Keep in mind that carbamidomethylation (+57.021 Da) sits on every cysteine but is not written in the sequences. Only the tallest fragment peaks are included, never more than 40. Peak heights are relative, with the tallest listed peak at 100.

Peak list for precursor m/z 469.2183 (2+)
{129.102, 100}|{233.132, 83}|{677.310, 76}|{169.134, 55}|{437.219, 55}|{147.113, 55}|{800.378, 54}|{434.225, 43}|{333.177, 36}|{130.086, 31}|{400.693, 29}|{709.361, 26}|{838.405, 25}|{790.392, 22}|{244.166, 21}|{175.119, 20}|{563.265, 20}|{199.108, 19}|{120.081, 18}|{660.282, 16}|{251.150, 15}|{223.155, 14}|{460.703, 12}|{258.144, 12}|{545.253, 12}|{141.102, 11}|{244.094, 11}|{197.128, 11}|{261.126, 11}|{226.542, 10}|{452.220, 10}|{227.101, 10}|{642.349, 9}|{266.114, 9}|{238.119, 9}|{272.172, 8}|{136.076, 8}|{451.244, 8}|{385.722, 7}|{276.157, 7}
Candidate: M[+15.9949]LNETGEK [0.99]
Formula: C37H64N10O16S | Calculated monoisotopic mass: 936.4222 Da | Precursor error: -0.2 ppm | Neutral mass: 936.422 Da | Residues whose order the peaks leave open: none
Peak identities:
m/z 129.102: y1-H2O
m/z 130.086: y1-NH3
m/z 147.113: y1
m/z 197.128: b2-CH4SO
m/z 233.132: a2
m/z 244.094: int(NE)
m/z 258.144: y2-H2O
m/z 261.126: b2
m/z 276.157: y2
m/z 333.177: y3
m/z 434.225: y4
m/z 437.219: parent-CH4SO(2+)
m/z 460.703: parent-NH3(2+)
m/z 545.253: y5-H2O
m/z 563.265: y5
m/z 660.282: y6-NH3
m/z 677.310: y6
m/z 790.392: y7

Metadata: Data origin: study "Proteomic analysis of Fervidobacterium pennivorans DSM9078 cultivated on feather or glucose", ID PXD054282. Organism(s): Fervidobacterium pennivorans DSM 9078. Conditions of this sample: strain: DSM 9078; genome: CP003260. Cleavage enzyme: trypsin. For these measurements the instrument was Orbitrap Exploris 480.